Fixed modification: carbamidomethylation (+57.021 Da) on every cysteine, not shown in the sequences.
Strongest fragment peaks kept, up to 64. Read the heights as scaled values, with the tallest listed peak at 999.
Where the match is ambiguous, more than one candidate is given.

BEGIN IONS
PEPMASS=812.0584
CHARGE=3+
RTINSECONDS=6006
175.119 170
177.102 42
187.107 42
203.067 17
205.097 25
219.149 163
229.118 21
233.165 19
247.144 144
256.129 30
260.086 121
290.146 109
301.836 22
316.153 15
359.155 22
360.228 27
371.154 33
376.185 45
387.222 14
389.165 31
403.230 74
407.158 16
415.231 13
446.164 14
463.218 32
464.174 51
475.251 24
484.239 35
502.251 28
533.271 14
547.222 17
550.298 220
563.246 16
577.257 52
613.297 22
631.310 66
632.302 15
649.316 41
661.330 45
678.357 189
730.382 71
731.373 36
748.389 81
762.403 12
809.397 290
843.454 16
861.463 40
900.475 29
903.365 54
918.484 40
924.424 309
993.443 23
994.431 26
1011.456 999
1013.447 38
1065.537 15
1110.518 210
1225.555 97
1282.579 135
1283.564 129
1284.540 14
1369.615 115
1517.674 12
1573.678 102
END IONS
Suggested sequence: VFLDSSVIGFSGDVSDMQFLDR
Posterior probability: 0.99
Modified residues: none
Precursor mass error: +0.5 ppm
Share of listed intensity explained: 84%
Cleavages seen: 19 of 21
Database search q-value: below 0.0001
Source protein: Proteasome subunit beta (SMACR_00313, A0A8S9A878)
Protein's organism: Sordaria macrospora
Neutral mass: 2433.153 Da
Ion assignments:
- 175.119: y1
- 177.102: internal-GF-CO
- 187.107: internal-SV
- 203.067: internal-DS
- 205.097: internal-GF
- 219.149: a2
- 229.118: internal-LD
- 247.144: b2
- 260.086: internal-SGD
- 290.146: y2
- 359.155: internal-SGDV
- 360.228: b3
- 376.185: internal-FLD
- 387.222: internal-SSVI
- 389.165: internal-DSSV
- 403.230: y3
- 407.158: internal-FSGD
- 463.218: internal-FLDS
- 475.251: b4
- 533.271: y4-NH3
- 550.298: y4
- 631.310: b6-H2O
- 649.316: b6
- 661.330: y5-NH3
- 678.357: y5
- 730.382: b7-H2O
- 748.389: b7
- 809.397: y6
- 843.454: b8-H2O
- 861.463: b8
- 900.475: b9-H2O
- 918.484: b9
- 924.424: y7
- 993.443: y8-H2O
- 994.431: y8-NH3
- 1011.456: y8
- 1110.518: y9
- 1225.555: y10
- 1282.579: y11
- 1369.615: y12

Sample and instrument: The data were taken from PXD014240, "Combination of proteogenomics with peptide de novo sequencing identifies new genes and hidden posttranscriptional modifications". This sample is of Sordaria macrospora origin. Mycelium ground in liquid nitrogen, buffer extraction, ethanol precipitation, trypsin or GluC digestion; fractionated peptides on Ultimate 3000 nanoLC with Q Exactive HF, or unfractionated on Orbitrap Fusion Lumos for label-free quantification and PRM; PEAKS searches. Conditions of this sample: strain: R19027 (wild type); genotype: wild type; genome: PRJNA391581; material: mycelium; time: 7 days; medium: BMM liquid medium; method: trypsin digestion, pH 8. Protease: trypsin.